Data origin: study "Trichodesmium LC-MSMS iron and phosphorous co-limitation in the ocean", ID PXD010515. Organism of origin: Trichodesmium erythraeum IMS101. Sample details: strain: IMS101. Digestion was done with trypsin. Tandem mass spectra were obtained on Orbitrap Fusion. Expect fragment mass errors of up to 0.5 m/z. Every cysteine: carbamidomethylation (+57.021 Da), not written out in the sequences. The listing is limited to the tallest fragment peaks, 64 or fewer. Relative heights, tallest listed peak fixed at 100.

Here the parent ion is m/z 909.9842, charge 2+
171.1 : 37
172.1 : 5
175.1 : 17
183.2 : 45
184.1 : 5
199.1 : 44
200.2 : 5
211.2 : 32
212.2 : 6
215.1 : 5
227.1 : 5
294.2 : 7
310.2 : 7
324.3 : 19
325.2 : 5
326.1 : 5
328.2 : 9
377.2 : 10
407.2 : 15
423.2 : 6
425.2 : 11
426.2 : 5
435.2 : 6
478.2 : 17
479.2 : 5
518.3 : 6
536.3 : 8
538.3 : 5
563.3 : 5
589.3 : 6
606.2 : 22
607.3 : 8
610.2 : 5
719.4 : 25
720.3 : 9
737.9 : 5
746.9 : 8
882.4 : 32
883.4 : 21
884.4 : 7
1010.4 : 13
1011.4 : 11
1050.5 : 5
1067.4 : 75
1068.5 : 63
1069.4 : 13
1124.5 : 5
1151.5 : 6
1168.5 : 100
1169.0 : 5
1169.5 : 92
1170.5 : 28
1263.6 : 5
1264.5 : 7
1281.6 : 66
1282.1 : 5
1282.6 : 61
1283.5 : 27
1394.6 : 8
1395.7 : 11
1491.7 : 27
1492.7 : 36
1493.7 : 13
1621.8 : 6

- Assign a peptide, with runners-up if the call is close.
  VVEPILTGQYLQTSDR 99%

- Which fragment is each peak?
  1168.5: y10, 1067.4: y9, 1281.6: y11, 1068.5: y9+i, 199.1: b2, 171.1: a2, 882.4: y7, 1491.7: y13, 719.4: y6, 606.2: y5, 883.4: y7+i, 175.1: y1, 478.2: y4, 407.2: b4-H2O, 1010.4: y8, 425.2: b4, 377.2: y3, 328.2: b3, 720.3: y6+i, 607.3: y5+i, 1394.6: y12, 746.9: y13(2+), 310.2: b3-H2O, 1264.5: y11-NH3, 1151.5: y10-NH3, 589.3: y5-NH3, 479.2: y4+i, 538.3: b5, 1050.5: y9-NH3, 1263.6: y11-H2O